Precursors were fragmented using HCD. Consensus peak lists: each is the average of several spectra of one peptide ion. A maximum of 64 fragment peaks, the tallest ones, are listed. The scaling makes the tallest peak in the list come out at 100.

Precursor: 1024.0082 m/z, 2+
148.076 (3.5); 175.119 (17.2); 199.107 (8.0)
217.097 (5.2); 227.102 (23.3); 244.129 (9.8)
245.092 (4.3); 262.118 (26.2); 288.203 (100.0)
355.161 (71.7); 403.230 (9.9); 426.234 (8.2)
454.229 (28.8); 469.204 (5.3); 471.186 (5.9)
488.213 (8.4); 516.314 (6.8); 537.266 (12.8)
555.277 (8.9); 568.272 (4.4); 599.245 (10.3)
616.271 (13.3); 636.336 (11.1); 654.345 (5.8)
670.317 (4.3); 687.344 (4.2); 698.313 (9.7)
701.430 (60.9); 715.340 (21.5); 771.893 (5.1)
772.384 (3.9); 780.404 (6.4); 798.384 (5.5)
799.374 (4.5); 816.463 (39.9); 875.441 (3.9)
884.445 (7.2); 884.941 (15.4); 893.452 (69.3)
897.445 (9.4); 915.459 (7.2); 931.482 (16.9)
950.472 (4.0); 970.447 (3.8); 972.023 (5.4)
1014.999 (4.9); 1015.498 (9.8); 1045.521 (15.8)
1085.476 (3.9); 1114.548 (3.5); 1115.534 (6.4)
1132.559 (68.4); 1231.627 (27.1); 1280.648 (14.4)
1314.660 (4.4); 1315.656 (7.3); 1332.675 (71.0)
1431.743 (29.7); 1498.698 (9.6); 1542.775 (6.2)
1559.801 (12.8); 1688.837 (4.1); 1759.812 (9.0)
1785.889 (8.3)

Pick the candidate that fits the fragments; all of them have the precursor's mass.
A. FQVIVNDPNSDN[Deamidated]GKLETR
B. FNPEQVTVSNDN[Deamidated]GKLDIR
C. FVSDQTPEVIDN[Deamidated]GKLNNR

Option B, FNPEQVTVSNDN[Deamidated]GKLDIR. Matched b and y ions: 4 for A, 24 for B and 6 for C.

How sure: very high
Ions assigned:
175.119 y1 +R
288.203 y2 +I
403.230 y3 +D
516.314 y4 +L
701.430 y6 +GK
816.463 y7 +N[Deamidated]
931.482 y8 +D
1045.521 y9 +N
1132.559 y10 +S
1231.627 y11 +V
1332.675 y12 +T
1431.743 y13 +V
1559.801 y14 +Q
780.404 y14++
1688.837 y15 +E
1785.889 y16 +P
893.452 y16++
950.472 y17++ +N
262.118 b2 +FN
488.213 b4 +PE
616.271 b5 +Q
715.340 b6 +V
915.459 b8 +TV
1759.812 b16
1114.548 y10-H2O
1115.534 y10-NH3
1314.660 y12-H2O
1315.656 y12-NH3
1542.775 y14-NH3
771.893 y14-NH3++
884.445 y16-H2O++
884.941 y16-NH3++
245.092 b2-NH3
471.186 b4-NH3
599.245 b5-NH3
698.313 b6-NH3
798.384 b7-H2O
897.445 b8-H2O
687.344 a6
1014.999 p-H2O++
1015.498 p-NH3++
199.107 PE-CO internal
227.102 PE internal
355.161 PEQ internal
454.229 PEQV internal
469.204 NPEQ internal
555.277 PEQVT internal
654.345 PEQVTV internal
772.384 y14-NH3++ iso1
799.374 b7-H2O iso1